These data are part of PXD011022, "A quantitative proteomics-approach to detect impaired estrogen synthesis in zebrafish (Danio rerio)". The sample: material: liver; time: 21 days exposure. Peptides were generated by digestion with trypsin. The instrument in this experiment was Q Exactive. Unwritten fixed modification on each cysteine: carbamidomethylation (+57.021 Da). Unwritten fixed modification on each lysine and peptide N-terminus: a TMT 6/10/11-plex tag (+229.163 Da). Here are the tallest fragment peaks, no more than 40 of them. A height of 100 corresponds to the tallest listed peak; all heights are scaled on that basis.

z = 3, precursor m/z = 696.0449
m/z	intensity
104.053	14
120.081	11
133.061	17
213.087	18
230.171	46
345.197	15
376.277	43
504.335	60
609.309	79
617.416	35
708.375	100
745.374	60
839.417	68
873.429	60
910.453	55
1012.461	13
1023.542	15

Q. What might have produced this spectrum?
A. YSEVMALPDSFIQK (confident, 99%)

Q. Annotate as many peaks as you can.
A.
708.375,b4
609.309,b3
839.417,b5
504.335,y2
910.453,b6
230.171,intact tag
376.277,y1
617.416,y3
213.087,internal PD
1023.542,b7
104.053,imm(M)
120.081,imm(F)

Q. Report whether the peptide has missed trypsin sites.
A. None present.

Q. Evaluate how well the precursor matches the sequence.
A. That is an error of -4.5 ppm, since the calculated m/z is 696.0480.

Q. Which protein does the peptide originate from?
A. Pyruvate kinase (pklr, Q7SXK3), residues 8 to 21.